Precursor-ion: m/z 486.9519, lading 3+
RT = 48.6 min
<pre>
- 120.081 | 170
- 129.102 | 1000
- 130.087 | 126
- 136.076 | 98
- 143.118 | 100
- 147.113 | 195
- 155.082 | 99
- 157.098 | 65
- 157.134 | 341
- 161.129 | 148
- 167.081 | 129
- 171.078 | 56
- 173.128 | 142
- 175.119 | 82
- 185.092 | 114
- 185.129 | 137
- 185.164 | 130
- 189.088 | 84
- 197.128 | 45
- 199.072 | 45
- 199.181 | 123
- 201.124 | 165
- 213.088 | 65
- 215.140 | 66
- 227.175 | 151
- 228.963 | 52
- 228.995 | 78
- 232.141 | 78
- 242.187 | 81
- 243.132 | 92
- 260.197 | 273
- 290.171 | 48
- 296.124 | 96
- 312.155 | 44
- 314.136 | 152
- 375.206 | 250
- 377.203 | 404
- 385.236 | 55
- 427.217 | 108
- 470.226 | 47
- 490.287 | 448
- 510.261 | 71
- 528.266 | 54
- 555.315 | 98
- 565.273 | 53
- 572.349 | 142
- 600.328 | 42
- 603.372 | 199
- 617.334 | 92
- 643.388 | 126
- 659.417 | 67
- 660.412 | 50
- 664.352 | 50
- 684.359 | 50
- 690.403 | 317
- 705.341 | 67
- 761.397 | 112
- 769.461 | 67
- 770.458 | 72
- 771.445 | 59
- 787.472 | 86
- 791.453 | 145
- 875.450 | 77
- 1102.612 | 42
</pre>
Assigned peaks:
- 147.11: y1
- 290.17: y2
- 377.20: y3
- 490.29: y4
- 603.37: y5
- 690.40: y6
- 791.45: y7
- 242.19: b2
- 555.32: b5
- 129.10: y1-H2O
- 130.09: y1-NH3
- 600.33: y11-H2O++
- 296.12: PSE-H2O internal
- 314.14: PSE internal
- 427.22: PSEL internal
- 528.27: PSELT internal
Call: LKPSELTSLISE[Methyl]K
Posterior probability: 90%
Theoretical neutral mass: 1457.8341 Da | Error: -0.2 ppm | Bond coverage: 9 of 12 | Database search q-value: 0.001

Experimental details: Recorded for this sample: organism: Metallosphaera javensis and Candidatus Micrarchaeota ARM-1; material: whole cells; treatment: co-culture with symbiont ARM-1. Proteolysis was carried out with trypsin. Instrument: Orbitrap Exploris 480; fragmentation: HCD.